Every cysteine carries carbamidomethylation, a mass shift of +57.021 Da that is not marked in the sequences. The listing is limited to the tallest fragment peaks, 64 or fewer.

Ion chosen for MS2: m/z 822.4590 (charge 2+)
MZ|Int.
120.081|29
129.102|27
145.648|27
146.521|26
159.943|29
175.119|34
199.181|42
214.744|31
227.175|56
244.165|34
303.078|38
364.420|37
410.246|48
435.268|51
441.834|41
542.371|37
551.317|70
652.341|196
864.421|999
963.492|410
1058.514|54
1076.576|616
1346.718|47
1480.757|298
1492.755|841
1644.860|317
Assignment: LLAGNVLVPDAATYAR
Posterior probability: 90%
Mods: none
Precursor mass error: -0.5 ppm
Matched intensity: 56%
Backbone bonds with an ion: 7 of 15
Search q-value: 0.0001
From protein: Inactive hydroxysteroid dehydrogenase-like protein 1 (LOC113501218, A0A7E5WBM6)
Position in protein: 246-261
Residues whose order the peaks leave open: G4-V6, P9-D10, A11-A15
Assigned peaks:
175.12 → y1
652.34 → y6
864.42 → y8
963.49 → y9
1076.58 → y10
1346.72 → y13
227.18 → b2
551.32 → b6-17
199.18 → a2

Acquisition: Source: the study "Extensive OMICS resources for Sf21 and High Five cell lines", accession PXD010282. The study's record names Spodoptera frugiperda and Trichoplusia ni. The sample: strain: High Five; material: cells; extract: tryptic peptides, high pH reversed-phase prefractionated; method: MaxQuant Andromeda peak list, HCD FTMS. Proteins were proteolysed with trypsin. Peaks come from MaxQuant's processed lists, in which most multiply charged fragments are given as 1+.